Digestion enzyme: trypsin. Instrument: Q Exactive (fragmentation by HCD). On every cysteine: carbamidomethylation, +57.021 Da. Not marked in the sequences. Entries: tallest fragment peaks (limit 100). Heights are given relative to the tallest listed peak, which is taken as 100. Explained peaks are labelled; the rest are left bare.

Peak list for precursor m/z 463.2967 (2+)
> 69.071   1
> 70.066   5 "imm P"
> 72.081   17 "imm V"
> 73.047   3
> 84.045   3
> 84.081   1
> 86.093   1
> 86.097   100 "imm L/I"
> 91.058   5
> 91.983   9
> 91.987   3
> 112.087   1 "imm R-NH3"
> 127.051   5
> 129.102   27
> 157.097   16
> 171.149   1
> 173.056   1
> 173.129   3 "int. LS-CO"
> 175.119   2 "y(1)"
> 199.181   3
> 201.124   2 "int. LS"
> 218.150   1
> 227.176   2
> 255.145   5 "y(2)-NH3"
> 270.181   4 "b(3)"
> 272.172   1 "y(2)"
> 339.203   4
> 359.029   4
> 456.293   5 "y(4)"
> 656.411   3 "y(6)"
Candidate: VLGLSALPR - fairly confident, 95%
Modified residues: none
Chemical formula: C42H76N12O11
Theoretical neutral mass: 924.5757 Da
Error: +3.4 ppm
Share of listed intensity explained: 62%
Cleavages seen: 4 of 8
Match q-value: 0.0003